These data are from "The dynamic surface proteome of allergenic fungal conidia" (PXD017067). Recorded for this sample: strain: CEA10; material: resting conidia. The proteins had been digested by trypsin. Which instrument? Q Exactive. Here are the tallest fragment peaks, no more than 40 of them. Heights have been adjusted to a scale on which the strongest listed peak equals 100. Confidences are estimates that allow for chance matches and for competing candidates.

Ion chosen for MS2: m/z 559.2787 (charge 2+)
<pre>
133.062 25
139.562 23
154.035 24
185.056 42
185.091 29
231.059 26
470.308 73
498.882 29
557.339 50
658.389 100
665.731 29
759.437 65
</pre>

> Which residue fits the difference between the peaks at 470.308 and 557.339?
The difference is 87.031, which corresponds to serine (S), residue mass 87.032.

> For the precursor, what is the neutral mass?
1116.543 Da, obtained as 2 × (m/z − 1.00728).

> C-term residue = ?
Residue: arginine (R).

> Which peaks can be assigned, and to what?
y4 = 470.308, y5 +S = 557.339, y6 +T = 658.389, y7 +T = 759.437, b2 +DD = 231.059, SP internal = 185.091

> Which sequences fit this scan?
DDQTTSPVVR
Posterior probability: 99%

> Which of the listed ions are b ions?
b2.

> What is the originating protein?
SMP-30/Gluconolactonase/LRE-like region domain-containing protein (AFUA_8G01980, Q4WBE2, Aspergillus fumigatus), residues 89 to 98.